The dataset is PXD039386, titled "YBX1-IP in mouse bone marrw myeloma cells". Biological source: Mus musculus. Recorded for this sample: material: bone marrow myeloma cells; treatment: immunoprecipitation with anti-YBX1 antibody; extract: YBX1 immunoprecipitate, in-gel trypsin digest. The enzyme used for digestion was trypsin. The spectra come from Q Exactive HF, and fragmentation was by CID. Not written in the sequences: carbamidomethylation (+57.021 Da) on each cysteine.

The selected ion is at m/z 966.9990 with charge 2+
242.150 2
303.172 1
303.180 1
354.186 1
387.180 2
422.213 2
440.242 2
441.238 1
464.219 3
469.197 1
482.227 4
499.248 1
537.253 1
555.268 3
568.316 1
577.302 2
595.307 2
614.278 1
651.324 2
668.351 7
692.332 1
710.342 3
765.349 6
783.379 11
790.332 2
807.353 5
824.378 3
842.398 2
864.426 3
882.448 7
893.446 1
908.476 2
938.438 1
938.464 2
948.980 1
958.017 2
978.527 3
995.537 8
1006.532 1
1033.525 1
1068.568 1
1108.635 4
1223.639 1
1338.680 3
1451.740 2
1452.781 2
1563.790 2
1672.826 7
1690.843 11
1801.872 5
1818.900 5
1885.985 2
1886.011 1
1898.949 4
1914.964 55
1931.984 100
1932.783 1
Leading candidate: LQQ(-17.03)ELDDLLVDLDHQR
Certainty: uncertain, 50%
Other candidates: LQ(-17.03)QELDDLLVDLDHQR - outside chance, 20%; something else - outside chance, 30%
Peak identities under the best match:
y2 303.180
y3 440.242
y4 555.268
y5 668.351
y6 783.379
y7 882.448
y8 995.537
y9 1108.635
y10 1223.639
y11 1338.680
y12 1451.740
b2 242.150
b4 482.227
b5 595.307
b6 710.342
b8 938.438
y4-H2O 537.253
y5-NH3 651.324
y6-H2O 765.349
y7-H2O 864.426
y13-NH3 1563.790
y15-H2O 1801.872
b4-H2O 464.219
b5-H2O 577.302
b6-H2O 692.332
b7-H2O 807.353
b9-H2O 1033.525
int(Q(-17.03)ELD) 469.197